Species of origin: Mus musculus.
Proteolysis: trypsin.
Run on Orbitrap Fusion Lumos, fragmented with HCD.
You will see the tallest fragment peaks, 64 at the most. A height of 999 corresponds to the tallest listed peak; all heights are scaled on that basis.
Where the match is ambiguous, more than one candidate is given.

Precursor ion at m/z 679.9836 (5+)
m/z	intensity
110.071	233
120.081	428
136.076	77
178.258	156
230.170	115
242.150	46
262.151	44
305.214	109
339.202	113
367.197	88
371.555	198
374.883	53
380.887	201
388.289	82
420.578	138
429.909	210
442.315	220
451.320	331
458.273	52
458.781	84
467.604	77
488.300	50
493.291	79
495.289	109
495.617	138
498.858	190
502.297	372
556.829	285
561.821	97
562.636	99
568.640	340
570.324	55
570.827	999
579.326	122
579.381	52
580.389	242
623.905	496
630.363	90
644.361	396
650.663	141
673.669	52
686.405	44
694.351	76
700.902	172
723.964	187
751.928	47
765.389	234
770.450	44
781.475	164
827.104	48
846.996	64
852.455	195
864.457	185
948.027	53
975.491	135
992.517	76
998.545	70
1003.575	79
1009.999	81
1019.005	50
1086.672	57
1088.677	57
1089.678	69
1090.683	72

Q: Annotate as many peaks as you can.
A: 451.32 is y1 +K(tmtpro); 442.32 is y2 2+ +K(tmtpro); 498.86 is y3 2+ +L; 580.39 is y4 2+ +Y; 623.91 is y5 2+ +S; 723.96 is y7 2+ +SL; 781.48 is y8 2+ +D; 847.00 is y9 2+ +M; 948.03 is y11 2+ +SD; 998.55 is y12 2+ +T; 458.78 is b6 2+; 502.30 is b7 2+ +S; 570.83 is b8 2+ +H; 380.89 is b8 3+; 644.36 is b9 2+ +F; 429.91 is b9 3+; 700.90 is b10 2+ +L; 467.60 is b10 3+; 852.46 is b13 2+ +TSD; 568.64 is b13 3+; 975.49 is b15 2+ +MD; 650.66 is b15 3+; 1019.01 is b16 2+ +S; 493.29 is b7-H2O 2+; 561.82 is b8-H2O 2+; 1010.00 is b16-H2O 2+; 110.07 is H immonium; 120.08 is F immonium; 136.08 is Y immonium; 305.21 is intact tag

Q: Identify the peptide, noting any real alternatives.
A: (tmtpro)-GRGELVSHFLTSDMDSLSYLK(tmtpro)K(tmtpro) [secure, 99%]

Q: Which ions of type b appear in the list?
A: b6, b7, b8, b9, b10, b13, b15 and b16.

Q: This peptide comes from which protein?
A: Transport and Golgi organization 2 homolog (Tango2, P54797), residues 87 to 108.

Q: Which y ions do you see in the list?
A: y1, y2, y3, y4, y5, y7, y8, y9, y11 and y12.

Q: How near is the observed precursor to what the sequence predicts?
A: Calculated m/z 679.9821 implies an error of +2.2 ppm.